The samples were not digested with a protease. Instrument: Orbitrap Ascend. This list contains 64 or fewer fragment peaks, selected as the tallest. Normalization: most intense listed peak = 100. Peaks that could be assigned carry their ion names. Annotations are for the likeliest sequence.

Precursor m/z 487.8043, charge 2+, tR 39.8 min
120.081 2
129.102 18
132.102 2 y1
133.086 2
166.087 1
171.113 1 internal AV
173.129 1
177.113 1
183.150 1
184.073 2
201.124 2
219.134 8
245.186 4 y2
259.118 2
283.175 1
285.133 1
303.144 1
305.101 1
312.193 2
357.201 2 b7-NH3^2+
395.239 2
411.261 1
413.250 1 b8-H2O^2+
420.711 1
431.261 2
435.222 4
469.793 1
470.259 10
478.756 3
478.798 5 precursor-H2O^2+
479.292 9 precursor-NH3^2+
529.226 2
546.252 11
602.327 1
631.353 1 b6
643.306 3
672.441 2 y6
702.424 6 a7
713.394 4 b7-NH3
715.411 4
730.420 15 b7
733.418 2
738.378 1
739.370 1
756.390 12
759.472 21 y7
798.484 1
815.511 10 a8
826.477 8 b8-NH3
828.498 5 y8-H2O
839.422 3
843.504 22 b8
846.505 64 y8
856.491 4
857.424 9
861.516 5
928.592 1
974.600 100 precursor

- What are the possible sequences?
  - KSSTRAVLL, 0.99

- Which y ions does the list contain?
  y1, y2, y6, y7 and y8.

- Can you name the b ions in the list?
  b6, b7 and b8.